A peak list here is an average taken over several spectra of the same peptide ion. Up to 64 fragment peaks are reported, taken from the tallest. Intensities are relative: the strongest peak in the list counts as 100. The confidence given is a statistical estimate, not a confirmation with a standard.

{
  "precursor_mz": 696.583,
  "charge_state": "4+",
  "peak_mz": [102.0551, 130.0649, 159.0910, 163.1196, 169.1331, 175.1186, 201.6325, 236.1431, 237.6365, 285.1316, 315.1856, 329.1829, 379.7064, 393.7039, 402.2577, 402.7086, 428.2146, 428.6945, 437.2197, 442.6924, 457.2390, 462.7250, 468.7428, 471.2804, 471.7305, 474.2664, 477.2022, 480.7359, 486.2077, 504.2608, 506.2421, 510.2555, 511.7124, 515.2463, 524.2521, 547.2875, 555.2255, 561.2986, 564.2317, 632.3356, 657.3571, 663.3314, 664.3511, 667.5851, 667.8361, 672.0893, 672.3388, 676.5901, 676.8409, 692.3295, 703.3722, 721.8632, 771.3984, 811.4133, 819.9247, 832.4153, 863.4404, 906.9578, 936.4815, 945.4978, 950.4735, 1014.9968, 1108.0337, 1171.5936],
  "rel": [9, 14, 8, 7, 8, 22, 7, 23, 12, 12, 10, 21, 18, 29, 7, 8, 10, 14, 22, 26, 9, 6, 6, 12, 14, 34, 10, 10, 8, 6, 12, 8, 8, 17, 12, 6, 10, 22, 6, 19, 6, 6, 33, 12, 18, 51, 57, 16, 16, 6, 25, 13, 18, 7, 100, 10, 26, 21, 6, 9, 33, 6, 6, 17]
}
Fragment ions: y1 = 175.1186; y4 = 474.2664; y4^2 = 237.6365; y5 = 561.2986; y6 = 632.3356; y7 = 703.3722; y8 = 832.4153; y9 = 945.4978; y11 = 1171.5936; y12^2 = 664.3511; y13^2 = 721.8632; y14^2 = 771.3984; y15^2 = 819.9247; y16^2 = 863.4404; y17^2 = 906.9578; y18^2 = 950.4735; y19^2 = 1014.9968; y20^2 = 1108.0337; b2 = 402.2577; b2^2 = 201.6325; b3^2 = 285.1316; b5^2 = 442.6924; b6^2 = 486.2077; y4-NH3 = 457.2390; y15-NH3^2 = 811.4133; b3-H3PO4 = 471.2804; b3-H3PO4^2 = 236.1431; b4-H3PO4 = 657.3571; b4-H3PO4^2 = 329.1829; b5-H3PO4^2 = 393.7039; b6-H3PO4^2 = 437.2197; b6-H2O^2 = 477.2022; b7-H3PO4^2 = 480.7359; b8-H3PO4^2 = 524.2521; b8-H2O^2 = 564.2317; parent-H3PO4^4 = 672.0893; parent-NH3^4 = 692.3295; imm(E) = 102.0551; imm(W) = 159.0910; parent-H3PO4^4 M+1 = 672.3388
Suggested sequence: [+144.1021]-TRS[+79.9663]WESSSPVDRPELEAASPTTR (95%)
Modifications: an iTRAQ 4-plex tag on the N-terminus and phosphorylation on S3
Calculated mass: 2782.3045 Da
Matched intensity: 75%
Cleavages seen: 18 of 22
From protein: Zinc finger C3HC-type protein 1 (Zc3hc1, Q80YV2)

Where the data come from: Source species: Mus musculus. Which fragmentation method? HCD.